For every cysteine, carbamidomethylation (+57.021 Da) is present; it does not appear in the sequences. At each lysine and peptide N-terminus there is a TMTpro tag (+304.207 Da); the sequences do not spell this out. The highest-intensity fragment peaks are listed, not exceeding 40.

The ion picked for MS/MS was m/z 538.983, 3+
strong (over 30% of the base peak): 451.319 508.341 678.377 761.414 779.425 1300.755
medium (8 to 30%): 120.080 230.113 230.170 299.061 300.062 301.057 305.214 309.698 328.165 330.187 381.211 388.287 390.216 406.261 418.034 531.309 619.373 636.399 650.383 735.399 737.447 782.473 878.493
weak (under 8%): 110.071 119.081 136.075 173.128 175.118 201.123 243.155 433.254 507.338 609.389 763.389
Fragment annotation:
120.080  imm F
173.128  int(TV-CO)
201.123  int(TV)
230.113  int(TQ)
305.214  whole tag
406.261  a1
451.319  y1
508.341  y2
531.309  b2
619.373  y3-NH3
636.399  y3
650.383  a3
678.377  b3
737.447  y4
761.414  b4-H2O
779.425  b4
878.493  b5
What it could be:
1. EPFTVTQGK: high, 99%
Modified residues: only the fixed ones
Molecular formula: C61[13C]14H121N13[15N]4O21
Monoisotopic mass: 1613.9274 Da
Share of listed intensity explained: 60%
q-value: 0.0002
Residues whose order the peaks leave open: E1-P2

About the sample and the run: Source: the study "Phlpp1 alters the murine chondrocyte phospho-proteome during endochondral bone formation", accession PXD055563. Species of origin: Mus musculus. The sample: material: chondrocytes; extract: phosphopeptide enriched (Fe-NTA); fraction: 08. Proteolysis: trypsin. Source instrument: Orbitrap Fusion Lumos.